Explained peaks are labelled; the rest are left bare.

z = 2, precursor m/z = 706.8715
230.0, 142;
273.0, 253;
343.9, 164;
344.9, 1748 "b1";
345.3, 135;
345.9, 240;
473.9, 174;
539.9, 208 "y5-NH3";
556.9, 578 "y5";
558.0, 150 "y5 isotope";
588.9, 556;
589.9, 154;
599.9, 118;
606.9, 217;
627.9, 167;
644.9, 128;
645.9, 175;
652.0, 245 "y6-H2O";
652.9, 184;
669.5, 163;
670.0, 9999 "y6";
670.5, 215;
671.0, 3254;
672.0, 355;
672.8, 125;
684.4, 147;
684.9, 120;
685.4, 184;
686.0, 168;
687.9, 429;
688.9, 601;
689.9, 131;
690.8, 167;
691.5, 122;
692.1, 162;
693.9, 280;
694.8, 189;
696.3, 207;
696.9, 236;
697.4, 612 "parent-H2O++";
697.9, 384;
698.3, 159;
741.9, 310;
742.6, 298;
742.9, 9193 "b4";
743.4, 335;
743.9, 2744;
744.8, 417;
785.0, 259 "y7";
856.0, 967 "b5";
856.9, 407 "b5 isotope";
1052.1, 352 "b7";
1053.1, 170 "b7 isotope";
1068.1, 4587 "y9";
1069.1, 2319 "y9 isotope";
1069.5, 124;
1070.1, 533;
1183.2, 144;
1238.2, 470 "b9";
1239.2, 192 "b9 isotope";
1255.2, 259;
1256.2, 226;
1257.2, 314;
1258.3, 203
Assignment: [+229.1629]-DPWDLPVGQ[+0.9840]R - 25%

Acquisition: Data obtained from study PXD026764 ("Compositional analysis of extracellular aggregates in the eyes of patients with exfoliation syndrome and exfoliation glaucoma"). In terms of species, the sample is from Homo sapiens. Experimental condition: material: lens capsule; fraction: 17% acetonitrile elution step. Digested with trypsin. MS instrument: Orbitrap Fusion | fragmentation: CID. Low-resolution MS/MS; allow 0.5 m/z on fragment masses.